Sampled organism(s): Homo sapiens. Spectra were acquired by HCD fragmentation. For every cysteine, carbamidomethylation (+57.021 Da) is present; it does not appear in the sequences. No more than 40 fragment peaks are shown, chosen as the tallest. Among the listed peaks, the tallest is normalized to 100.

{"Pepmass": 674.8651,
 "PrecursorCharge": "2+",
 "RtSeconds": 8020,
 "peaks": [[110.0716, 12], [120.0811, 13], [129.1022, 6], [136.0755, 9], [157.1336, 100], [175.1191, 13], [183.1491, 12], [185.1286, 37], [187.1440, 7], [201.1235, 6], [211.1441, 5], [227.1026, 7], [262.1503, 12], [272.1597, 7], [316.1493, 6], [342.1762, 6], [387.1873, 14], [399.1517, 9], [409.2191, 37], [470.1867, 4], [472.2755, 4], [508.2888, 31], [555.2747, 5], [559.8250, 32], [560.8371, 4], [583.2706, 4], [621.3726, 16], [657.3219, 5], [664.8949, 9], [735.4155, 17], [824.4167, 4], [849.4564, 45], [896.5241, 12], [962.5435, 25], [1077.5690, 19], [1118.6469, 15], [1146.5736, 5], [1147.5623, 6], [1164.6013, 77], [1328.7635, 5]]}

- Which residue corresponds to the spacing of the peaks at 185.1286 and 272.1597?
  The residue matching the gap of 87.0311 is serine (S), residue mass 87.0320.

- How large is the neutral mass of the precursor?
  Taking the proton mass 1.00728 off the m/z and then multiplying by 2 gives 1347.716 Da.

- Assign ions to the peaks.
  175.1191 → y1 +R
262.1503 → y2 +S
409.2191 → y3 +F
508.2888 → y4 +V
621.3726 → y5 +L
735.4155 → y6 +N
849.4564 → y7 +N
962.5435 → y8 +L
1077.5690 → y9 +D
1164.6013 → y10 +S
185.1286 → b2 +AI
272.1597 → b3 +S
387.1873 → b4 +D
824.4167 → b8-17
157.1336 → a2
201.1235 → IS internal
316.1493 → ISD internal
342.1762 → LNN internal
120.0811 → imm F

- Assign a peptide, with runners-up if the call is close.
  AISDLNNLVFSR 0.99

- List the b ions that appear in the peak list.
  b2, b3 and b4.

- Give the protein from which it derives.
  Cytochrome P450 4A11 (CYP4A11, Q02928), residues 220 to 231.

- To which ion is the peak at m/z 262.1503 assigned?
  Ion: y2. m/z: 262.1503. Corresponds to the last 2 residues (SR), charge 1+.